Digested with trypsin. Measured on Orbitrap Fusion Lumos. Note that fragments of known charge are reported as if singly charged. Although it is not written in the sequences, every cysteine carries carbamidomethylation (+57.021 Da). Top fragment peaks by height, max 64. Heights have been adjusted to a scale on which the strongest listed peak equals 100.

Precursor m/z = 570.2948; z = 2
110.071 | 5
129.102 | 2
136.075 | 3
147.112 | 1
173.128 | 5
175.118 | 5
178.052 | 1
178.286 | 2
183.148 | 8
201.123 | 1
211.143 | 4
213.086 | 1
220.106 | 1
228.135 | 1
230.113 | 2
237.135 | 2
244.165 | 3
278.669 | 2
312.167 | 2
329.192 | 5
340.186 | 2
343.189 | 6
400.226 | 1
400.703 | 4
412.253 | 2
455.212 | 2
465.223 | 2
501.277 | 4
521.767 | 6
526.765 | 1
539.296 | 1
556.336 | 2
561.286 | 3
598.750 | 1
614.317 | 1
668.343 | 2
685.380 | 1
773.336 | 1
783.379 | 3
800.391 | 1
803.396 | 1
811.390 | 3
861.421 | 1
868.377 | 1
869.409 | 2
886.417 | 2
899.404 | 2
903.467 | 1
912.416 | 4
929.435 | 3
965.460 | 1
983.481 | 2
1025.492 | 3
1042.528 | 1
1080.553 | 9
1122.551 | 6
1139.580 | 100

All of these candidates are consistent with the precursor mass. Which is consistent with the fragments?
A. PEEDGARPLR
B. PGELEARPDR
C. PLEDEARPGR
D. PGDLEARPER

PLEDEARPGR, choice C. Match counts for b and y ions: 4 for A, 4 for B, 17 for C and 4 for D.

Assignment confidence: 99%
What each peak is:
  175.118 y1
  329.192 y3
  556.336 y5
  278.669 y5(2+)
  685.380 y6
  343.189 y6(2+)
  800.391 y7
  400.703 y7(2+)
  929.435 y8
  465.223 y8(2+)
  1042.528 y9
  521.767 y9(2+)
  211.143 b2
  340.186 b3
  455.212 b4
  811.390 b7
  965.460 b9
  312.167 y3-NH3
  539.296 y5-NH3
  668.343 y6-NH3
  783.379 y7-NH3
  912.416 y8-NH3
  1025.492 y9-NH3
  183.148 a2
  561.286 prec-H2O(2+)
  1139.580 prec